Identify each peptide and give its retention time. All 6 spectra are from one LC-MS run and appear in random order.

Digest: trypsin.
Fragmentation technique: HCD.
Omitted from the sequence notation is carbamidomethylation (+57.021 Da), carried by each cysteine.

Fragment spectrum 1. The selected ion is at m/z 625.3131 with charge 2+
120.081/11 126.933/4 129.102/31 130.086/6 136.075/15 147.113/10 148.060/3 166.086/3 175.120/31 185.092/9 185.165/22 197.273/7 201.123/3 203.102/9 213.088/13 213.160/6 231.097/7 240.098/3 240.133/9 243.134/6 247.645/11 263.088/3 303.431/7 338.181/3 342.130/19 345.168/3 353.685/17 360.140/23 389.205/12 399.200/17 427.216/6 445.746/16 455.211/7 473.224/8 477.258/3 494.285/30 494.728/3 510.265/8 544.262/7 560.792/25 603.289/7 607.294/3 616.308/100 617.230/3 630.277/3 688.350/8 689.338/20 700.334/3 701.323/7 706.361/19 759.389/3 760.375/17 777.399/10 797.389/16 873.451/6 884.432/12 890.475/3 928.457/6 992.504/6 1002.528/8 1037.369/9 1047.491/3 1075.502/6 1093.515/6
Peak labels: y1 +R = 175.12, y3 +YR = 494.29, y5 +PD = 706.36, y5^2+ = 353.69, y6 +A = 777.40, y6^2+ = 389.21, y7 +I = 890.48, y7^2+ = 445.75, y8^2+ +E = 510.27, y9^2+ +T = 560.79, b2 +ET = 231.10, b3 +E = 360.14, b4 +I = 473.22, b5 +A = 544.26, b9 = 1075.50, y3-17 = 477.26, y5-18 = 688.35, y5-17 = 689.34, y5-17^2+ = 345.17, y6-18 = 759.39, y6-17 = 760.38, y7-17 = 873.45, b2-18 = 213.09, b3-18 = 342.13, b4-18 = 455.21, a2 = 203.10, precursor-18^2+ = 616.31, int EI = 243.13, Y immonium = 136.08
Proposed sequence: ETEIAPDYRR (99%)
Recorded at 12.4 min

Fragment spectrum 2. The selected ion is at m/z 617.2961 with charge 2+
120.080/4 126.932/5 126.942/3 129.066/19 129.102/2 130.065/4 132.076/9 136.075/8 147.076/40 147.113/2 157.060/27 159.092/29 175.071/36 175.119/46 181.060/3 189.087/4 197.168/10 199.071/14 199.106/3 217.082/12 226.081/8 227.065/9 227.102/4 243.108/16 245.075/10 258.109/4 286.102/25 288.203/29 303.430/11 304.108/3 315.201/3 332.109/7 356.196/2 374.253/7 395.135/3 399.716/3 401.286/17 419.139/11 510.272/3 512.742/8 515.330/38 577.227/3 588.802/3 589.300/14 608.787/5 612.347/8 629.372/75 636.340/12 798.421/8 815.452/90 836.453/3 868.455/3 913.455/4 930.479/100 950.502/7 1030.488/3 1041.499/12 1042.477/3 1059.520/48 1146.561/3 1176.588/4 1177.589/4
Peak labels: y1 +R = 175.12, y2 +L = 288.20, y3 +L = 401.29, y4 +N = 515.33, y5 +N = 629.37, y6 +W = 815.45, y7 +D = 930.48, y8 +E = 1059.52, y9 +S = 1146.56, b2 +SS = 175.07, b4 +ED = 419.14, y5-17 = 612.35, y6-17 = 798.42, y6-17^2+ = 399.72, y7-17 = 913.46, b2-18 = 157.06, b3-18 = 286.10, a2 = 147.08, precursor-17^2+ = 608.79, int SE-28 = 189.09, int SE-18 = 199.07, int SE = 217.08, int ED-18 = 227.07, int ED = 245.08, int SED = 332.11, W immonium = 159.09
Proposed sequence: SSEDWNNLLR (99%)
Recorded at 39.1 min

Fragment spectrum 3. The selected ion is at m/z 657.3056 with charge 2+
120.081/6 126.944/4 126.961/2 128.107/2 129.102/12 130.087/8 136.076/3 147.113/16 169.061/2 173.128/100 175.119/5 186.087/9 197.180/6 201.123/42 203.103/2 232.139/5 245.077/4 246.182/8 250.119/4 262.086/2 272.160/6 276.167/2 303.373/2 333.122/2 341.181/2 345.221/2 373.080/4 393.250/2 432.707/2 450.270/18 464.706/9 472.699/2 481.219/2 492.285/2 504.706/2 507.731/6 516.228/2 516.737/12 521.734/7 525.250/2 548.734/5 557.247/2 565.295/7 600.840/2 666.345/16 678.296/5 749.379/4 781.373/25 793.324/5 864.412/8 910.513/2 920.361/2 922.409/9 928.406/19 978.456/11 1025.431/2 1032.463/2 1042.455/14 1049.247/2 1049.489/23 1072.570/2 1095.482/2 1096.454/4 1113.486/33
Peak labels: y1 +K = 147.11, y2 +V = 246.18, y3 +F = 393.25, y4 +G = 450.27, y5 +D = 565.30, y6 +T = 666.35, y7 +D = 781.37, y8 +M[Oxidation] = 928.41, y8^2+ = 464.71, y9 +N = 1042.46, y9^2+ = 521.73, y10 +A = 1113.49, y10^2+ = 557.25, b2 +SI = 201.12, b3 +A = 272.16, y1-18 = 129.10, y1-17 = 130.09, y8-64 = 864.41, y8-64^2+ = 432.71, y9-64 = 978.46, y9-17 = 1025.43, y10-64 = 1049.49, y10-18 = 1095.48, y10-17 = 1096.45, y10-64^2+ = 525.25, y10-17^2+ = 548.73, a2 = 173.13, int AN = 186.09, int NM[Oxidation] = 262.09, int ANM[Oxidation] = 333.12, F immonium = 120.08
Proposed sequence: SIANM[Oxidation]DTDGFVK (99%)
Recorded at 24.9 min

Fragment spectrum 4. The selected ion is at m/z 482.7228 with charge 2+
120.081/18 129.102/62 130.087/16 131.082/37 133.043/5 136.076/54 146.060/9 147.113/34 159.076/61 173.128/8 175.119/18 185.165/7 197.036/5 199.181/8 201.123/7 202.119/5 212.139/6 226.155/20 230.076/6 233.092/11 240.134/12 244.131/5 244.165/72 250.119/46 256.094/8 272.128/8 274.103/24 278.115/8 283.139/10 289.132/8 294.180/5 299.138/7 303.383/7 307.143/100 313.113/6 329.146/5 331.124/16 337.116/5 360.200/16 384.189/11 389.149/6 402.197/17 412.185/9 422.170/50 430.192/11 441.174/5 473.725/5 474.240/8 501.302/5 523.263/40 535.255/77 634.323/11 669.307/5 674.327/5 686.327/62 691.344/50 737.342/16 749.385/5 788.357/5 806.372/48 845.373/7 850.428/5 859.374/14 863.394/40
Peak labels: y1 +K = 147.11, y2 +C = 307.14, y3 +D = 422.17, y4 +I = 535.26, y5 +V = 634.32, y6 +G = 691.34, y7 +D = 806.37, y8 +G = 863.39, b2 +TG = 159.08, b3 +D = 274.10, b4 +G = 331.12, b5 +V = 430.19, y1-18 = 129.10, y1-17 = 130.09, y2-18 = 289.13, y7-18 = 788.36, b3-18 = 256.09, b4-18 = 313.11, b5-18 = 412.19, a2 = 131.08, a5 = 402.20, int GDG = 230.08, int GDGV = 329.15, int IDC = 389.15, C(cam) immonium = 133.04
Proposed sequence: TGDGVIDCK (99%)
Recorded at 9.6 min

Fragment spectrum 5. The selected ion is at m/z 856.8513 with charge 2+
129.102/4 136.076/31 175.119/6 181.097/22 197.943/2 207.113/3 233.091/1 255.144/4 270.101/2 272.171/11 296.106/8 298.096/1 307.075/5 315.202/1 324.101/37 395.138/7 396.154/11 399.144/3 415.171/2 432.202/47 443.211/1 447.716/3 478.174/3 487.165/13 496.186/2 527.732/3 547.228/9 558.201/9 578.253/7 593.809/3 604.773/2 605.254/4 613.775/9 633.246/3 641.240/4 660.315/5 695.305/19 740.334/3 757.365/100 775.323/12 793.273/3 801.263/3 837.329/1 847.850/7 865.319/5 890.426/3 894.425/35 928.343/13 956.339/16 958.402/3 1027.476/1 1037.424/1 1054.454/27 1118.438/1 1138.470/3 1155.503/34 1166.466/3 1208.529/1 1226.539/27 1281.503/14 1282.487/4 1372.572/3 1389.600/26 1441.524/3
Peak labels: y1 +R = 175.12, y2 +P = 272.17, y3 +C = 432.20, y4 +D = 547.23, y5 +L = 660.32, y6 +P = 757.37, y7 +H = 894.43, y7^2+ = 447.72, y8 +C = 1054.45, y8^2+ = 527.73, y9 +T = 1155.50, y9^2+ = 578.25, y10 +A = 1226.54, y10^2+ = 613.78, y11 +Y = 1389.60, y11^2+ = 695.31, y12^2+ +C = 775.32, b2 +YC = 324.10, b3 +Y = 487.17, b4 +A = 558.20, b7 +TCH = 956.34, b9 +PL = 1166.47, b10 +D = 1281.50, b11 +C = 1441.52, y2-17 = 255.14, y3-17 = 415.17, y6-17 = 740.33, y8-17 = 1037.42, y9-17 = 1138.47, y10-18 = 1208.53, y10-18^2+ = 604.77, y10-17^2+ = 605.25, y11-17 = 1372.57, b5-18 = 641.24, b6-18 = 801.26, a2 = 296.11, a7 = 928.34, precursor-18^2+ = 847.85, int CH-28 = 270.10, int CH = 298.10, int CYA = 395.14, int TCH = 399.14, int CYAT = 496.19, Y immonium = 136.08
Proposed sequence: YCYATCHPLDCPR (99%)
Recorded at 18.5 min

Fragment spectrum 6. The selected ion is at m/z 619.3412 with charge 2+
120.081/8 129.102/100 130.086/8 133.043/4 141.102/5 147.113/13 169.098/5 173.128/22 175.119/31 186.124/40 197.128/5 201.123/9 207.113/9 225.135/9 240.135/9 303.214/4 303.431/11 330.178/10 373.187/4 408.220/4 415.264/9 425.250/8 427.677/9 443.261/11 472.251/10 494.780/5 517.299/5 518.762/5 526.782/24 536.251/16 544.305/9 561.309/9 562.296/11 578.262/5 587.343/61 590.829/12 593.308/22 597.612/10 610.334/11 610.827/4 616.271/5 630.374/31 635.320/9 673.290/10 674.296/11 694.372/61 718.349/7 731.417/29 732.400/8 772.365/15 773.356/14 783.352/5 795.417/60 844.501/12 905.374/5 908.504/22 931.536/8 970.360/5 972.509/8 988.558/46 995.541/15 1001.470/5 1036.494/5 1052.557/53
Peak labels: y1 +R = 175.12, y2 +K = 303.21, y5 +PFM[Oxidation] = 694.37, y6 +T = 795.42, y7 +I = 908.50, y8 +S = 995.54, y9 +G = 1052.56, y9^2+ = 526.78, y10^2+ +K = 590.83, b2 +GK = 186.12, b4 +GS = 330.18, b5 +I = 443.26, b6 +T = 544.31, y5-64 = 630.37, y6-64 = 731.42, y7-64 = 844.50, y8-64 = 931.54, y9-64 = 988.56, y9-64^2+ = 494.78, b2-17 = 169.10, b3-18 = 225.14, b5-18 = 425.25, a5 = 415.26, precursor-64^2+ = 587.34, precursor-18^2+ = 610.33, precursor-17^2+ = 610.83, F immonium = 120.08
Proposed sequence: GKGSITPFM[Oxidation]KR (99%)
Recorded at 6.3 min